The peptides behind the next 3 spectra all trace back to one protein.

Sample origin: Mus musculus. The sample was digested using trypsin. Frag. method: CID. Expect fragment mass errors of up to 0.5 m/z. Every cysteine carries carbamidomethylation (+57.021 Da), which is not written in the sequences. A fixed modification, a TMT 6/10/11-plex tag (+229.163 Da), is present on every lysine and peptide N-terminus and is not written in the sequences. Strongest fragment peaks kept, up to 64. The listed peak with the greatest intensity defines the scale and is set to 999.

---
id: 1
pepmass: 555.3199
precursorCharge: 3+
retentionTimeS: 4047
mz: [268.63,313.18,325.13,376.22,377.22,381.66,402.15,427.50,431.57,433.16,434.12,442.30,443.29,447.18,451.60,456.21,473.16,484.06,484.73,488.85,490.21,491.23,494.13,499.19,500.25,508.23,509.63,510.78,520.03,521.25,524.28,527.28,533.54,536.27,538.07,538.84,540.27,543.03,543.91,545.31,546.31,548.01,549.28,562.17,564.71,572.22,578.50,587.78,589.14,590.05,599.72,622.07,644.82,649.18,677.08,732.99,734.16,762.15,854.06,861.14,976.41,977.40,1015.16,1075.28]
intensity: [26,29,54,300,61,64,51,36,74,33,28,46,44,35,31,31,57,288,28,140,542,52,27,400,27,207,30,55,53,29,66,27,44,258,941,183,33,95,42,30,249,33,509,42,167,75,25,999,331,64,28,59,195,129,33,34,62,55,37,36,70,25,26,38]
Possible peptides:
  NQDLTTILCK (very high, 98%)
Peak assignments: y1 = 376.22, y1 iso1 = 377.22, b7-H2O++ = 499.19, b7++ = 508.23, y2 = 536.27, precursor-H2O+++ = 549.28, b8++ = 564.71, y8-H2O++ = 587.78, b9++ = 644.82, y3 = 649.18

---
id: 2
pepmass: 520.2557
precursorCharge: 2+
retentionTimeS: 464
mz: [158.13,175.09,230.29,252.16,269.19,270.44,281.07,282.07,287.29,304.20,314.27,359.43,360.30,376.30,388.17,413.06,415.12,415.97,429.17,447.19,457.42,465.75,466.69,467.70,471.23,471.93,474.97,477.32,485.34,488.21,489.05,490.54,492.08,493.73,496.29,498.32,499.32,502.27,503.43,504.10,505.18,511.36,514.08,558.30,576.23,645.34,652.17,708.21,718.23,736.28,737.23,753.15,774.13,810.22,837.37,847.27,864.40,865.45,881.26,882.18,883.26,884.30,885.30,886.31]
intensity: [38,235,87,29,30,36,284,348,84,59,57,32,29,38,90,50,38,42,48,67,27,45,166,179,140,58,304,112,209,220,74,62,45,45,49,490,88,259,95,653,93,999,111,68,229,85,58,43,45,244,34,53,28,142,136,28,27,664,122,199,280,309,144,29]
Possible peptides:
  GTSTCER (very high, 99%)
Peak assignments: y1-NH3 = 158.13, y1 = 175.09, y2 = 304.20, b2 = 388.17, precursor-H2O++ = 511.36, b4-H2O = 558.30, b4 = 576.23, y5 = 652.17, b5-H2O = 718.23, b5 = 736.28, b5 iso1 = 737.23, a6 = 837.37, b6-H2O = 847.27, b6 = 865.45

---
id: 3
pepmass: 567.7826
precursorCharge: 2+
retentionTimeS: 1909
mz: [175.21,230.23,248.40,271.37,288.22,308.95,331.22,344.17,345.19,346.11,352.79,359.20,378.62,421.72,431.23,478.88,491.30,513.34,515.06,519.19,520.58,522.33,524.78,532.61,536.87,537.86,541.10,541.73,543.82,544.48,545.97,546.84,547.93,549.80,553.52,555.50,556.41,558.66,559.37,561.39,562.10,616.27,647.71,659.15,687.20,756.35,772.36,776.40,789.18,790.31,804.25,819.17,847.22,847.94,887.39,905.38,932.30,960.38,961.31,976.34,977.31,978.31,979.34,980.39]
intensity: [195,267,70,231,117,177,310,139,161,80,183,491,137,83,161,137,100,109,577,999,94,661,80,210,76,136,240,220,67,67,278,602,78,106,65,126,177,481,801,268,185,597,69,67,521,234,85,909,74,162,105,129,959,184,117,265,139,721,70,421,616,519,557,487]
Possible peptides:
  ECPACIR (very high, 98%)
Peak assignments: y1 = 175.21, y2 = 288.22, a1 = 331.22, b1 = 359.20, a2 = 491.30, y4 or b2 = 519.19, precursor-H2O++ = 558.66, y5 or b3 = 616.27, b4 = 687.20, y6 = 776.40, b5 = 847.22, b6 = 960.38, b6 iso1 = 961.31

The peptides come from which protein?
Plexin-C1 (Plxnc1, Q9QZC2).